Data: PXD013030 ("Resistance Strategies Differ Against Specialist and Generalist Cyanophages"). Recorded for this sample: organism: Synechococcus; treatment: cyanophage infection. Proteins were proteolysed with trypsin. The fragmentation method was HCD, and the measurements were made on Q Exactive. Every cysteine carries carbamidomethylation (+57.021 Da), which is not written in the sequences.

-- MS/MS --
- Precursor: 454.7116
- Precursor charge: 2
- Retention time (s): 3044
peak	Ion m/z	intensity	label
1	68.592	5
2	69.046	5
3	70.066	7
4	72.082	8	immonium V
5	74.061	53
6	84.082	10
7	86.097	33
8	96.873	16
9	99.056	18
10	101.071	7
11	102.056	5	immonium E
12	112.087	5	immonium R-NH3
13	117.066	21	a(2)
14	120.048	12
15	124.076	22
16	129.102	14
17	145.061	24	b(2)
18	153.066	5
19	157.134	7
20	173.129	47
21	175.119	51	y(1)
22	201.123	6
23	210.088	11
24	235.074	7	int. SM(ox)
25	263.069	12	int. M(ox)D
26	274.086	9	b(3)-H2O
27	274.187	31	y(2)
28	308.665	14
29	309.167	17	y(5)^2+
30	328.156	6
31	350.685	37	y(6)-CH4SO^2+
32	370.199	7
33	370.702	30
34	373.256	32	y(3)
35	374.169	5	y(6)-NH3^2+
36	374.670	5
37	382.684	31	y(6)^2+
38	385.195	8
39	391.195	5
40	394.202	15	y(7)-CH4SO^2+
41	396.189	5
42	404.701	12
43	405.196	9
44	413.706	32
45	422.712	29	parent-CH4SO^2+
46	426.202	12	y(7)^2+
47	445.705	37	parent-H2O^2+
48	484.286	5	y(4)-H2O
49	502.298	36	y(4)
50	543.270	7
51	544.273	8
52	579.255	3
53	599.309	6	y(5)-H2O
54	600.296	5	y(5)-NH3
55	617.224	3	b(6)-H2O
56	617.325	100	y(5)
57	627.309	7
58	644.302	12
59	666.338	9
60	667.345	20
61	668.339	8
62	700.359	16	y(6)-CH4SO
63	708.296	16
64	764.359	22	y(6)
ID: GSM(ox)DEVVR, near certain, 99%
Molecular formula: C35H61N11O15S; Calculated monoisotopic mass: 907.4069 Da; Error: +1.9 ppm; Matched intensity: 54%; Cleavages seen: 7 of 7; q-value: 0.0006; Neutral mass: 907.409 Da